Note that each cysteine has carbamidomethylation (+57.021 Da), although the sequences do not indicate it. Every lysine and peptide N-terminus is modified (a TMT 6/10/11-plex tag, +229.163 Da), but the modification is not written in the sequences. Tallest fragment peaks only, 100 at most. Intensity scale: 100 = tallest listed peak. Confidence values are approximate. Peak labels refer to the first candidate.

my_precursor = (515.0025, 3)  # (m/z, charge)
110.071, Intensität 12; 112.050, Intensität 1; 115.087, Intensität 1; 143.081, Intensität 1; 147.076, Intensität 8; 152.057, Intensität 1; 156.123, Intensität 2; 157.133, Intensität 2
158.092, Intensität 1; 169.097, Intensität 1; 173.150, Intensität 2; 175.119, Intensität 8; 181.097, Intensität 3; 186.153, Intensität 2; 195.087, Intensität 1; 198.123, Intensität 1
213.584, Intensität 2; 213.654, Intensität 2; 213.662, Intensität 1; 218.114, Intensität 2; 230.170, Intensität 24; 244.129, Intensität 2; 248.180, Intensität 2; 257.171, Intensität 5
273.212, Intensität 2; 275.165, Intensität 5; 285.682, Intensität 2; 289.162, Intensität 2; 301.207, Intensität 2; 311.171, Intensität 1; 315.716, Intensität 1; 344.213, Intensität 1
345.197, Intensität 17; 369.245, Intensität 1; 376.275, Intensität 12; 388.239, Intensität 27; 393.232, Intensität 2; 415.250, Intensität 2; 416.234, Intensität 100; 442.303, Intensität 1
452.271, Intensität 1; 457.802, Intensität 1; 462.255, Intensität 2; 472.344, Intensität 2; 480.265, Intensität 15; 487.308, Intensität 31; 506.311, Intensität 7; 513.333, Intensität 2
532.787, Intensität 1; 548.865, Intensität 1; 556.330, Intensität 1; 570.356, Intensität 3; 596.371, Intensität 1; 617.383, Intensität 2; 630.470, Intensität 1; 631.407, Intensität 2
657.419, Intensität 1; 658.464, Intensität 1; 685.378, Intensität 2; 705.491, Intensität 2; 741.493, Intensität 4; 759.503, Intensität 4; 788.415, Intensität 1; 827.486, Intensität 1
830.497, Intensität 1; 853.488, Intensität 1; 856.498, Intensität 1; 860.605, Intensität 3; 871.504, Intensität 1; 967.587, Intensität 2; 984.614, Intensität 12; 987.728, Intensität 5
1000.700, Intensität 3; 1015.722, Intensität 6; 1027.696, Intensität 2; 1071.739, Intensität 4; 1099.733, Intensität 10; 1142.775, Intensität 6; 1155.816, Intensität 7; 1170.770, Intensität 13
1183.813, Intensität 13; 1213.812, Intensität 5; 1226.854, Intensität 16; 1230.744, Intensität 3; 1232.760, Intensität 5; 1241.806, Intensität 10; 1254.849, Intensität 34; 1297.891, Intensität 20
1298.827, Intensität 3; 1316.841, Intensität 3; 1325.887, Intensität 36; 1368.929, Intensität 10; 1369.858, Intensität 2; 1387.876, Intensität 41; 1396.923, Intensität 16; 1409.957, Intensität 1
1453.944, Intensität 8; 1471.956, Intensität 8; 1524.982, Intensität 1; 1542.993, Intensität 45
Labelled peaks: 147.076 y2, 218.114 y3, 301.207 b1, 658.464 b2, 1015.722 b3, 1183.813 b5, 1254.849 b6, 1325.887 b7, 1396.923 b8, 1453.944 b9, 273.212 a1, 630.470 a2, 987.728 a3, 1155.816 a5, 1226.854 a6, 1297.891 a7, 1368.929 a8, 1542.993 prec, 230.170 whole tag
Match: AKKPAAAAGA
P(correct): 99%
Elemental formula: C61[13C]12H126N15[15N]3O17
Calculated mass: 1541.9862 Da
Precursor mass error: -0.3 ppm
Bonds covered: 8 of 9
From protein: Histone H1.4 (H1-4, P10412)
Species: Homo sapiens
Observed mass: 1541.986 Da
Cleavage: one end was not made by the enzyme
Residues the ladder does not order: P4-A5

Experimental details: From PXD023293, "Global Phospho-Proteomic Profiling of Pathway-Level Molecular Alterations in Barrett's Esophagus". The sample originates from Homo sapiens. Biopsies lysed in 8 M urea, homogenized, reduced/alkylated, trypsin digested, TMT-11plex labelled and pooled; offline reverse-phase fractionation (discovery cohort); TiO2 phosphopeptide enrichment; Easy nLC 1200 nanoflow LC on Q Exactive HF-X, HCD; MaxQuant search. Recorded for this sample: material: esophageal biopsy; multiplexed: Barrett's esophagus, paired adjacent normal and non-Barrett's control biopsies. Peptides were produced with trypsin as the protease. Spectra from Q Exactive HF-X. Where isotope peaks gave a fragment's charge, it was converted to its singly charged m/z.